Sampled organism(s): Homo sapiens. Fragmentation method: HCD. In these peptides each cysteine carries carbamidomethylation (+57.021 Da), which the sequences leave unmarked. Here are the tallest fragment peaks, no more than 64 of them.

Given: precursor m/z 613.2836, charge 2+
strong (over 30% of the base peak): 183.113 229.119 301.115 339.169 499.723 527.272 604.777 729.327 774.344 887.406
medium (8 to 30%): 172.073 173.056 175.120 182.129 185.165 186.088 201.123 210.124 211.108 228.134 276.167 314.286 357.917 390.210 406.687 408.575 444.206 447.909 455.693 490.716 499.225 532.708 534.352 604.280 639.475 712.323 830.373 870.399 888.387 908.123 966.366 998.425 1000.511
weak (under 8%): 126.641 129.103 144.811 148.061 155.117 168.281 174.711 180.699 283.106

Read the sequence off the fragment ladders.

Precursor neutral mass is 1224.553 Da (m/z 613.2836, charge state 2+).

The y series goes from the C-terminus, and its starting value is water plus a proton (19.018):
y1 175.120: +156.102 = R
y2 276.167: +101.047 = T
y3 390.210: +114.043 = N
y4 527.272: +137.062 = H
y6 729.327: +202.055 = a gap, perhaps D + S
y7 830.373: +101.046 = T
y8 887.406: +57.033 = G
Gap from the last y ion to MH+: 338.15 = a gap of unknown composition

Series: b; read from: N-terminus; start: a proton (1.007):
b 211.108: +210.101 = a gap of unknown composition
b 339.169: +128.061 = Q

Result: <gap 210.101>QGT<gap 202.055>HNTR, incomplete where a mass is shown.

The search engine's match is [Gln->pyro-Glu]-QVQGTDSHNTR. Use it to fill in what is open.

- [Gln->pyro-Glu]-QV: calculated 210.100, observed 210.101
- DS: calculated 202.059, observed 202.055
Its calculated mass is 1224.548 Da, and the precursor gives 1224.553.

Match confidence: near certain
Identified fragments:
* 175.120 = y1
* 183.113 = a2
* 186.088 = int(QG)
* 211.108 = b2
* 228.134 = int(VQ)
* 276.167 = y2
* 339.169 = b3
* 390.210 = y3
* 406.687 = y7-H2O++
* 444.206 = y8++
* 499.225 = y9-H2O++
* 499.723 = y9-NH3++
* 527.272 = y4
* 604.280 = p-H2O++
* 604.777 = p-NH3++
* 729.327 = y6
* 830.373 = y7
* 887.406 = y8
* 998.425 = y9-NH3